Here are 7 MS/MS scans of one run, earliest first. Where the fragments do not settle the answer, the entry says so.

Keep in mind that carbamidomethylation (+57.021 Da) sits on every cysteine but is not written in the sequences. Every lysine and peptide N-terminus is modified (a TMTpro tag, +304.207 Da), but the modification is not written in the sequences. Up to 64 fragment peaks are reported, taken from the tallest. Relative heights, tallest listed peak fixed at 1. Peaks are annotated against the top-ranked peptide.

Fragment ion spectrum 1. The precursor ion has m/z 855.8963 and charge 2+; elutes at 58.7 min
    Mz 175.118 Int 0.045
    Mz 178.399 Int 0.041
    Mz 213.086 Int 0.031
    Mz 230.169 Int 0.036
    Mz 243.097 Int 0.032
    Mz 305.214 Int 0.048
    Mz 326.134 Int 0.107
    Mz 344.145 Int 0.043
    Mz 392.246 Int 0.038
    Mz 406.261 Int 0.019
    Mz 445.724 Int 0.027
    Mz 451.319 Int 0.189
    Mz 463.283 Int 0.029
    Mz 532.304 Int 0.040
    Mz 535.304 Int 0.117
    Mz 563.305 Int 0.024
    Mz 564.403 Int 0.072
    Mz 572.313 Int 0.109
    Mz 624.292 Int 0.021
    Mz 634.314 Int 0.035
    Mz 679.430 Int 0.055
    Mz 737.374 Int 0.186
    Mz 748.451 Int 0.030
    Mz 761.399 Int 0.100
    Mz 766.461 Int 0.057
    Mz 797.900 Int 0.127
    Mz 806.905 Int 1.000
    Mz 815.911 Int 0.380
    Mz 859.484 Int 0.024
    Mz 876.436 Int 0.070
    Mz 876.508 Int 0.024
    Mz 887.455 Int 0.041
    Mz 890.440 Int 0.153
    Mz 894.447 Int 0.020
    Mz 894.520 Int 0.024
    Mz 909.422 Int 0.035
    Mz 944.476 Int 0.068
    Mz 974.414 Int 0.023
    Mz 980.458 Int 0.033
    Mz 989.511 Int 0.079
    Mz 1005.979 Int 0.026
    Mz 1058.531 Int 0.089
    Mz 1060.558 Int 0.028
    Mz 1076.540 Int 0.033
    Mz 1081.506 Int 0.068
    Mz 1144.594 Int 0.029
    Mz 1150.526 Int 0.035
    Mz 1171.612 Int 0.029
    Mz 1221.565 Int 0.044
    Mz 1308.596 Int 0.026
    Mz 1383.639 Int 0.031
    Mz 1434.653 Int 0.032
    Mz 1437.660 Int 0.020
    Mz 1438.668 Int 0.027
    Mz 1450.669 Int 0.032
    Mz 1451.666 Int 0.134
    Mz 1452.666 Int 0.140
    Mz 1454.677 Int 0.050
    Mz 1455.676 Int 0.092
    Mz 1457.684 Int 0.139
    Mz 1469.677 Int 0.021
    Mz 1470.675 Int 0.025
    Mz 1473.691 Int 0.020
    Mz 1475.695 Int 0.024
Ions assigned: 175.118 -> y1, 305.214 -> tag ion, 392.246 -> b1, 463.283 -> b2, 532.304 -> b3-H3PO4, 624.292 -> y5, 737.374 -> y6, 806.905 -> precursor-H3PO4++, 876.436 -> b7-H3PO4, 909.422 -> y8, 974.414 -> b7, 980.458 -> y9, 989.511 -> b8-H3PO4, 1060.558 -> b9-H3PO4, 1081.506 -> y10, 1150.526 -> y11-H3PO4, 1221.565 -> y12-H3PO4
Hits:
1) SAS(ph)TAGDIACAFR (confidence 98%)
Chemical formula: C62[13C]7H113N18[15N]2O26PS; Calculated monoisotopic mass: 1709.7769 Da; Precursor mass error: +0.7 ppm; Share of listed intensity explained: 38%; From protein: SLIT-ROBO Rho GTPase-activating protein 2 (SRGAP2, O75044)

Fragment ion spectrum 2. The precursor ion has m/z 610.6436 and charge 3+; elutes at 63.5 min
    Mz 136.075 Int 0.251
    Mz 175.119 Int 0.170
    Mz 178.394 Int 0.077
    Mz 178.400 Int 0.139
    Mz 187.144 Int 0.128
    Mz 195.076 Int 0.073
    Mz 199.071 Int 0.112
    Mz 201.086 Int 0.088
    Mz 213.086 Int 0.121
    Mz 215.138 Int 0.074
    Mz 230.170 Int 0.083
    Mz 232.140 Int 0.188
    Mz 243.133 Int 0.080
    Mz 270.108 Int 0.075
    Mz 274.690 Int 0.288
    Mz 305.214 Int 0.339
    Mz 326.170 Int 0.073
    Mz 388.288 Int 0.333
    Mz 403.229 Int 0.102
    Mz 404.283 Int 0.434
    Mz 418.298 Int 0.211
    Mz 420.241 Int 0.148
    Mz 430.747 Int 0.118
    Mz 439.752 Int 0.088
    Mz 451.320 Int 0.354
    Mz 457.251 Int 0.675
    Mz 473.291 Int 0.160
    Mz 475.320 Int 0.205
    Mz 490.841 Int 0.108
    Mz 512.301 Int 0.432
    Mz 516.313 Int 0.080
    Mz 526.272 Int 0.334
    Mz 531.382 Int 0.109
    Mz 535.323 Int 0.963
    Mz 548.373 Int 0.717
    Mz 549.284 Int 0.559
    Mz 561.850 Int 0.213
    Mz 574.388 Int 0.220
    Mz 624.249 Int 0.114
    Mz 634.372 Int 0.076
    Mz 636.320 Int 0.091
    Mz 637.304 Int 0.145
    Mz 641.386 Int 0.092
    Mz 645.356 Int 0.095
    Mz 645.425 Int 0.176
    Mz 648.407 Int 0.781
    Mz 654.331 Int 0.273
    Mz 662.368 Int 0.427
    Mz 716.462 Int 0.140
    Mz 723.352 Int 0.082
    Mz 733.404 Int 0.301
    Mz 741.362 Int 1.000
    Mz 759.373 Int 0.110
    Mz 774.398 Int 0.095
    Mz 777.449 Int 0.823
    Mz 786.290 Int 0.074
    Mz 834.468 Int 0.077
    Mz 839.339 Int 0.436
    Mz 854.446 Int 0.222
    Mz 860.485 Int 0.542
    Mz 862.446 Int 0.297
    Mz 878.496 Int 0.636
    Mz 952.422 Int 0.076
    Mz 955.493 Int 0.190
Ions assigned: 175.119 -> y1, 187.144 -> TL-CO internal, 215.138 -> TL internal, 232.140 -> y2, 243.133 -> LE internal, 305.214 -> tag ion, 404.283 -> b1, 457.251 -> y4, 526.272 -> y5-H3PO4, 535.323 -> b2, 624.249 -> y5, 648.407 -> b3, 654.331 -> y6-H3PO4, 741.362 -> y7-H3PO4, 777.449 -> b4, 839.339 -> y7, 854.446 -> y8-H3PO4, 860.485 -> b5-H2O, 878.496 -> b5, 952.422 -> y8, 955.493 -> y9-H3PO4
Hits:
1) VMLETLSQS(ph)PQGR (confidence 99%)
Chemical formula: C68[13C]7H130N19[15N]2O27PS; Calculated monoisotopic mass: 1828.9079 Da; Precursor mass error: +0.6 ppm; Share of listed intensity explained: 52%; From protein: Poly(rC)-binding protein 1 (PCBP1, Q15365)

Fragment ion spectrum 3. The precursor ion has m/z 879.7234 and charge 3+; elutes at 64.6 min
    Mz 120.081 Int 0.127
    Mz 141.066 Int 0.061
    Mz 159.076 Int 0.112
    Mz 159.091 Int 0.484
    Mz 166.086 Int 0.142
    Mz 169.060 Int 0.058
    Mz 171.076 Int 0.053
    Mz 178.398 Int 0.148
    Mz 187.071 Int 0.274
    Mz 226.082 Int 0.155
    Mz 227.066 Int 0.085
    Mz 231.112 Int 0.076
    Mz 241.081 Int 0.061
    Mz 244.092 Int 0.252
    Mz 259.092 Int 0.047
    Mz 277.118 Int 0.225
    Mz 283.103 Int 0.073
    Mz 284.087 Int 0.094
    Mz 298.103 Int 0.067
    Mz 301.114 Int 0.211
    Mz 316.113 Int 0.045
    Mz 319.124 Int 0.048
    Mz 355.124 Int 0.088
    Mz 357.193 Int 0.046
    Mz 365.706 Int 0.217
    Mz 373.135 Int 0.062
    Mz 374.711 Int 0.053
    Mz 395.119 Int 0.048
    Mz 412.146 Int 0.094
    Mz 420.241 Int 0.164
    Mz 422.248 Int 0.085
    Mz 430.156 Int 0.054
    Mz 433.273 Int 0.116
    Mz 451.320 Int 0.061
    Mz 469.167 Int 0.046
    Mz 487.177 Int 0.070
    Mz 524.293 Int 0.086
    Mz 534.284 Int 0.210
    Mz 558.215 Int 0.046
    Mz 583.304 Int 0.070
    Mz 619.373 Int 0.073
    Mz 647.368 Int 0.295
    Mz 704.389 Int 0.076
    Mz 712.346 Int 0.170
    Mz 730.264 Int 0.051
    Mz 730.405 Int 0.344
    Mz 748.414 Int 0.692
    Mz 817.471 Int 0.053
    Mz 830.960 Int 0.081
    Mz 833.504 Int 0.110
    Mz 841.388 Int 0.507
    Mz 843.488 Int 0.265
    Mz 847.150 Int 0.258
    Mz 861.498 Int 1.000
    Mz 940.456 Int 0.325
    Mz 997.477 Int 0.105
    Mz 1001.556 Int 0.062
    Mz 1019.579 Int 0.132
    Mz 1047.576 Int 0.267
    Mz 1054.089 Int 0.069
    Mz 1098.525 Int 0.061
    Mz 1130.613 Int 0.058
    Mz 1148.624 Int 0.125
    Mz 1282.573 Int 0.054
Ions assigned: 141.066 -> GE(-h2o)-CO internal, 159.076 -> EG-CO internal, 159.091 -> immonium W, 169.060 -> GE(-h2o) internal, 187.071 -> EG internal, 226.082 -> y2-H2O, 227.066 -> y2-NH3, 244.092 -> y2, 283.103 -> y3-H2O, 284.087 -> y3-NH3, 298.103 -> EGE(-h2o) internal, 301.114 -> y3, 355.124 -> GEGE(-h2o) internal, 373.135 -> EGDA internal, 412.146 -> y4-H2O, 420.241 -> b1, 430.156 -> y4, 469.167 -> y5-H2O, 487.177 -> y5, 534.284 -> b2, 558.215 -> y6, 619.373 -> a3, 647.368 -> b3, 730.264 -> y8, 730.405 -> b4-H2O, 748.414 -> b4, 833.504 -> a5, 843.488 -> b5-H2O, 861.498 -> b5, 1019.579 -> a6, 1047.576 -> b6, 1130.613 -> b7-H2O, 1148.624 -> b7
Hits:
1) DNLTLWTSENQGDEGDAGEGE(-h2o)N (confidence 90%)
Chemical formula: C102[13C]7H162N28[15N]2O46; Calculated monoisotopic mass: 2636.1435 Da; Precursor mass error: +1.8 ppm; Share of listed intensity explained: 63%; From protein: 14-3-3 protein beta/alpha (YWHAB, P31946)

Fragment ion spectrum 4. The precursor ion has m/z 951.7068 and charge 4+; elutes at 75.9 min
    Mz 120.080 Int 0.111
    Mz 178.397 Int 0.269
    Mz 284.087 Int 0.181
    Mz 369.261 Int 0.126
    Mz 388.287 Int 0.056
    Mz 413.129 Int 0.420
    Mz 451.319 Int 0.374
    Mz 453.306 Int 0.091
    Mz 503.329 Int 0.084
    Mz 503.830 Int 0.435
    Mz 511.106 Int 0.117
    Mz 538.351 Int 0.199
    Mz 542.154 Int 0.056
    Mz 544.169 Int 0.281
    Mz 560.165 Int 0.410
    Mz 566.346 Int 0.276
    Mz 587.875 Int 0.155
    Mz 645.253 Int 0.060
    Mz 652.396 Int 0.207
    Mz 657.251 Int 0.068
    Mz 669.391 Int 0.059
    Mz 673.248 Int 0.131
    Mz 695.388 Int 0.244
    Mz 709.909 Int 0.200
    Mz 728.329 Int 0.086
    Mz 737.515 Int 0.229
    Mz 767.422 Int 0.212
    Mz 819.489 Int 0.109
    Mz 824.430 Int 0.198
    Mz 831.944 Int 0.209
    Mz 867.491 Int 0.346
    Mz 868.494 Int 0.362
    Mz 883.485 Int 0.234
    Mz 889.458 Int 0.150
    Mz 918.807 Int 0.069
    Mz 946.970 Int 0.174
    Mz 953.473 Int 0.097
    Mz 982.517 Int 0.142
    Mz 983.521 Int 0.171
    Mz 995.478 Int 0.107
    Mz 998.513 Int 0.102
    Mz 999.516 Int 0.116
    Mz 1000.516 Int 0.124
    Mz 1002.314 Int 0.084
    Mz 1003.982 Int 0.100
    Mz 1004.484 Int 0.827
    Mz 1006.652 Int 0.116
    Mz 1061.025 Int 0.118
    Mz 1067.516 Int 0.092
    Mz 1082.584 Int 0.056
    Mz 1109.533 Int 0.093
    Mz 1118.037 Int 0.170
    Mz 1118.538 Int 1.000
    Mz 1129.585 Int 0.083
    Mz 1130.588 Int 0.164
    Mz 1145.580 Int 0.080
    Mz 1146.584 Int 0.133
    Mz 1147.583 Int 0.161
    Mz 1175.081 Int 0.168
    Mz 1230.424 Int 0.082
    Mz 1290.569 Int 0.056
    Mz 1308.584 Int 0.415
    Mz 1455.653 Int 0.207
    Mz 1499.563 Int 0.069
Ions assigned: 120.080 -> immonium F, 369.261 -> b1++, 451.319 -> y1, 453.306 -> b3++, 503.830 -> b4++, 566.346 -> y2, 587.875 -> b6++, 652.396 -> b7++, 695.388 -> y3, 709.909 -> b8++, 728.329 -> y10++, 737.515 -> b1, 767.422 -> b9++, 824.430 -> y4, 831.944 -> b10++, 889.458 -> b11++, 946.970 -> b12++, 953.473 -> y5, 995.478 -> b13-H2O++, 1004.484 -> b13++, 1006.652 -> b4, 1061.025 -> b14++, 1067.516 -> y6, 1109.533 -> b15-H2O++, 1118.538 -> b15++, 1175.081 -> b16++, 1290.569 -> y9-H2O, 1308.584 -> y9, 1455.653 -> y10
Hits:
1) KPATPAEDDEDDDIDLFGS(-h2o)DNEEEDK (confidence 85%)
Chemical formula: C143[13C]21H250N32[15N]6O64; Calculated monoisotopic mass: 3802.8003 Da; Precursor mass error: -0.6 ppm; Share of listed intensity explained: 56%; From protein: Elongation factor 1-delta (EEF1D, P29692)

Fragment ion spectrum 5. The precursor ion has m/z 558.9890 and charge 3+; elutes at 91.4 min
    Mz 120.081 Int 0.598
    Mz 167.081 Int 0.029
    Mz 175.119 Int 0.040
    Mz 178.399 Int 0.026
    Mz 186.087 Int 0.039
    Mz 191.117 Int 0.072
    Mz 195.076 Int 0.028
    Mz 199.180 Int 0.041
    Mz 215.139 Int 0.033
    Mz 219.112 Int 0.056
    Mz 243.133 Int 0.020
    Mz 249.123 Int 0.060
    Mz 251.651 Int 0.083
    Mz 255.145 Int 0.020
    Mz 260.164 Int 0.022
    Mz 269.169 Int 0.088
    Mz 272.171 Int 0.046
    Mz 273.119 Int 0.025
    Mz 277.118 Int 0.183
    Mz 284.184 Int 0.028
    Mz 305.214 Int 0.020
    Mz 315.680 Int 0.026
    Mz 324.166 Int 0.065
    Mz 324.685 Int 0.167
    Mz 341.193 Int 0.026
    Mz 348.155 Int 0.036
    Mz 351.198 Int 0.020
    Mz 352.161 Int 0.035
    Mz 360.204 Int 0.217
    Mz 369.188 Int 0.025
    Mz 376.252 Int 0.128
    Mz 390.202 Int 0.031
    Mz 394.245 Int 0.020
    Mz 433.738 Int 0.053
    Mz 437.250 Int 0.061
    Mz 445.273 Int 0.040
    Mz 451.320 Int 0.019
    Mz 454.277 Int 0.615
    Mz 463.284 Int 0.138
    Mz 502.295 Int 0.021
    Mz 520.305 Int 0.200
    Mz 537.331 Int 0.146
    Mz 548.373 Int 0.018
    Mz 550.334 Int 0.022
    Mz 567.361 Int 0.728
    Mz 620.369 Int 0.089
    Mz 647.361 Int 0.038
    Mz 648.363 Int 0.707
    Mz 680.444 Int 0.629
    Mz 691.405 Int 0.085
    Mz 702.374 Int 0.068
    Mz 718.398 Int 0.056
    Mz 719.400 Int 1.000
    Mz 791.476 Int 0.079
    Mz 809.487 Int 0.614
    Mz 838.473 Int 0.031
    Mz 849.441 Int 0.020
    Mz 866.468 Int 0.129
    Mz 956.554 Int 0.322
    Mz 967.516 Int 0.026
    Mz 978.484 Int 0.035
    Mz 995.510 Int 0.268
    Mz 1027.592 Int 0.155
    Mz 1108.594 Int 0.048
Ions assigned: 120.081 -> immonium F, 167.081 -> S(-h2o)P internal, 175.119 -> y1, 186.087 -> GQ internal, 191.117 -> AF-CO internal, 215.139 -> EL-CO internal, 219.112 -> AF internal, 243.133 -> EL internal, 249.123 -> FE-CO internal, 255.145 -> y2-NH3, 272.171 -> y2, 273.119 -> SGQ internal, 277.118 -> FE internal, 284.184 -> y5++, 305.214 -> tag ion, 324.166 -> y3-NH3, 341.193 -> y3, 348.155 -> AFE internal, 376.252 -> b1, 390.202 -> FEL internal, 437.250 -> y4-NH3, 445.273 -> b2-H2O, 454.277 -> y4, 463.284 -> b2, 502.295 -> b3-H2O, 520.305 -> b3, 550.334 -> y5-NH3, 567.361 -> y5, 620.369 -> a4, 648.363 -> b4, 680.444 -> y6, 691.405 -> a5, 702.374 -> b5-NH3, 719.400 -> b5, 791.476 -> y7-H2O, 809.487 -> y7, 838.473 -> a6, 849.441 -> b6-NH3, 866.468 -> b6, 956.554 -> y8, 967.516 -> a7, 978.484 -> b7-NH3, 995.510 -> b7, 1027.592 -> y9, 1108.594 -> b8
Hits:
1) ASGQAFELILS(-h2o)PR (confidence 90%)
Chemical formula: C70[13C]7H124N18[15N]2O21; Calculated monoisotopic mass: 1673.9425 Da; Precursor mass error: +1.6 ppm; Share of listed intensity explained: 87%; From protein: Stathmin (STMN1, P16949)

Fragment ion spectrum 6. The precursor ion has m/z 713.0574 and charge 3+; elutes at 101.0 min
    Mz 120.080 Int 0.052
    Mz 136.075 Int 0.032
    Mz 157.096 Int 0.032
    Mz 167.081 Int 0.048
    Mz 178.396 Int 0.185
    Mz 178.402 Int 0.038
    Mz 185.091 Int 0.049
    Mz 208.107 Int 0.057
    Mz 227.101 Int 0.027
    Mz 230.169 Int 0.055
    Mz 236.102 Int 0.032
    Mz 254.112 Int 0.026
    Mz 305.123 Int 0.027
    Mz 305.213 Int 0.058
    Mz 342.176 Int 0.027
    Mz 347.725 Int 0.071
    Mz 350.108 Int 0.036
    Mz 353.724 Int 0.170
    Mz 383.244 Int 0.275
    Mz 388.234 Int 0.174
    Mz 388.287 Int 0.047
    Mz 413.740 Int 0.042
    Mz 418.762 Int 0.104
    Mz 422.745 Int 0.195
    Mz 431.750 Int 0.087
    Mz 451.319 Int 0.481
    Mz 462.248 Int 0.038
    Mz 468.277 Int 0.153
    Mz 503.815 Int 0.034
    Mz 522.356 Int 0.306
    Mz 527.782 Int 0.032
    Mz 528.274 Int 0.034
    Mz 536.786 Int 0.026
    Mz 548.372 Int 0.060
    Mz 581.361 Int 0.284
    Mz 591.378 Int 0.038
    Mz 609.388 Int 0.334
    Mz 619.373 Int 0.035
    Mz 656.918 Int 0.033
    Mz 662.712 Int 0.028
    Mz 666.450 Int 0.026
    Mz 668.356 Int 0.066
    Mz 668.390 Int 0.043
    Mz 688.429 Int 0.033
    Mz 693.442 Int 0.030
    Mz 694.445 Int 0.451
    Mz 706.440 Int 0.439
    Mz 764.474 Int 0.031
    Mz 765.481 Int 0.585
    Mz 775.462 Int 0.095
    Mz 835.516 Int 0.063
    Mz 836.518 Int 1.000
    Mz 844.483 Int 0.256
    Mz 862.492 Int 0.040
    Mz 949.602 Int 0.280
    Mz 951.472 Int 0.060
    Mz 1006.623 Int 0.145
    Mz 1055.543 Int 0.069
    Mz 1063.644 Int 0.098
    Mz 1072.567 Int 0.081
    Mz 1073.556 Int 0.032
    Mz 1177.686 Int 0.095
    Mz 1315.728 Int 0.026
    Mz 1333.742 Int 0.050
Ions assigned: 136.075 -> immonium Y, 157.096 -> PS-CO internal, 167.081 -> PS-H2O internal, 185.091 -> PS internal, 305.213 -> tag ion, 342.176 -> LGGN internal, 353.724 -> y4++, 388.234 -> y5-H3PO4++, 431.750 -> y6-H3PO4++, 451.319 -> y1, 468.277 -> b1, 522.356 -> y2, 581.361 -> b2, 591.378 -> y3-H2O, 609.388 -> y3, 666.450 -> a3, 688.429 -> y4-H2O, 694.445 -> b3, 706.440 -> y4, 765.481 -> b4, 775.462 -> y5-H3PO4, 836.518 -> b5, 862.492 -> y6-H3PO4, 949.602 -> b6, 1006.623 -> b7, 1063.644 -> b8, 1177.686 -> b9, 1333.742 -> b11-H3PO4
Hits:
1) YLLAALGGNSS(ph)PSAK (confidence 98%)
Chemical formula: C80[13C]14H156N19[15N]4O30P; Calculated monoisotopic mass: 2136.1477 Da; Precursor mass error: +1.2 ppm; Share of listed intensity explained: 71%; From protein: Large ribosomal subunit protein P2 (RPLP2, P05387)

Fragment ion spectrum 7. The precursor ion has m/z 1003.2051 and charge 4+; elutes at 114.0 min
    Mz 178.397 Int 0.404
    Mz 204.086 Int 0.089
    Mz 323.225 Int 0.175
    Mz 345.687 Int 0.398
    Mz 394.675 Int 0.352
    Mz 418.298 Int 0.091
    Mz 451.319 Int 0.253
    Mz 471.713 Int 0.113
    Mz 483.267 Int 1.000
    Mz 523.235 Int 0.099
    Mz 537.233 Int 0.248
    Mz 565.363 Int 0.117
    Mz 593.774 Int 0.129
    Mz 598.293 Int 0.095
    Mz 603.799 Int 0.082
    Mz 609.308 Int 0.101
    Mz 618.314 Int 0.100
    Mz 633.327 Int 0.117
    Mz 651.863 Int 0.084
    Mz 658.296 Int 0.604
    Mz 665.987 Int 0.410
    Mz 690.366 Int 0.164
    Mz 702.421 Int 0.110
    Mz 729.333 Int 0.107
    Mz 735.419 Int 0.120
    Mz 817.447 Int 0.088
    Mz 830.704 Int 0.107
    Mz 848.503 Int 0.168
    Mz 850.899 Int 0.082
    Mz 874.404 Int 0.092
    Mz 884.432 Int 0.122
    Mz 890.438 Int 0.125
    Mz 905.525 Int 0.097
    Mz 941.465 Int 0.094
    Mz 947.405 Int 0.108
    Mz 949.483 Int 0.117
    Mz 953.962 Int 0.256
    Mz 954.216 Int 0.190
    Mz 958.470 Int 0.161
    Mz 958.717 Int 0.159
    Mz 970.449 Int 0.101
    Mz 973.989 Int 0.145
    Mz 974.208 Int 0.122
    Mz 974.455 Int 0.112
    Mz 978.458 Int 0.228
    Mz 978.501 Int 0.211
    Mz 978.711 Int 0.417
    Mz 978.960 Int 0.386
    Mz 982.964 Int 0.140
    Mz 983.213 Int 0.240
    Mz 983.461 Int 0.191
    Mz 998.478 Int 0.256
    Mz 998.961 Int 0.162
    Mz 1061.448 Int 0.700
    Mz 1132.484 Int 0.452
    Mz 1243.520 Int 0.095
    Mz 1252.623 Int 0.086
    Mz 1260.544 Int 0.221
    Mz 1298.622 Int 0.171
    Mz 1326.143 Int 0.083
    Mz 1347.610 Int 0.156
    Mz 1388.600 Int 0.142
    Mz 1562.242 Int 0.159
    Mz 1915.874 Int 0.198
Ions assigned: 345.687 -> b3-H3PO4++, 394.675 -> b3++, 471.713 -> b5++, 483.267 -> y5, 537.233 -> b6++, 593.774 -> b7++, 598.293 -> y6, 609.308 -> b8-H3PO4++, 658.296 -> b8++, 690.366 -> b3-H3PO4, 729.333 -> y7, 874.404 -> b20+++, 947.405 -> y9, 978.458 -> precursor-H3PO4++++, 978.711 -> precursor-H3PO4++++ M+1, 978.960 -> precursor-H3PO4++++ M+2, 983.461 -> b23+++, 998.478 -> b15-H3PO4++, 1061.448 -> y11, 1132.484 -> y12, 1243.520 -> y13-NH3, 1260.544 -> y13, 1298.622 -> y26-H3PO4++, 1326.143 -> b21-H3PO4++, 1347.610 -> y26++, 1388.600 -> y14, 1562.242 -> y31-H3PO4++, 1915.874 -> y19
Hits:
1) CRS(ph)PGMLEPLGSSRT(ph)PMSVLQQAGGSMMDGPGPR via the M+1 peak (confidence 50%)
2) CRS(ph)PGMLEPLGSS(ph)RTPMSVLQQAGGSMMDGPGPR via the M+1 peak (confidence 20%)
3) CRS(ph)PGMLEPLGS(ph)SRTPMSVLQQAGGSMMDGPGPR via the M+1 peak (confidence 20%)
The peaks do not settle the modification site.
From protein: Serine/arginine repetitive matrix protein 2 (SRRM2, Q9UQ35)

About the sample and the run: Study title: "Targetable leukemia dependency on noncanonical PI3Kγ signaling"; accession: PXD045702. The sample analysed here came from Homo sapiens. The study examines the dependency of acute leukemia cells on noncanonical PI3Kγ signaling, including PAK1 as a substrate, and the effects of the PI3Kγ inhibitor eganelisib. These runs are two injections of one TMTpro-18plex multiplexed phosphopeptide-enriched sample, so the conditions are mixed within each run. Conditions of this sample: extract: phosphopeptide enrichment (Fe-NTA). For digestion, trypsin was used. For these measurements the instrument was Orbitrap Fusion Lumos and fragmentation was done by HCD.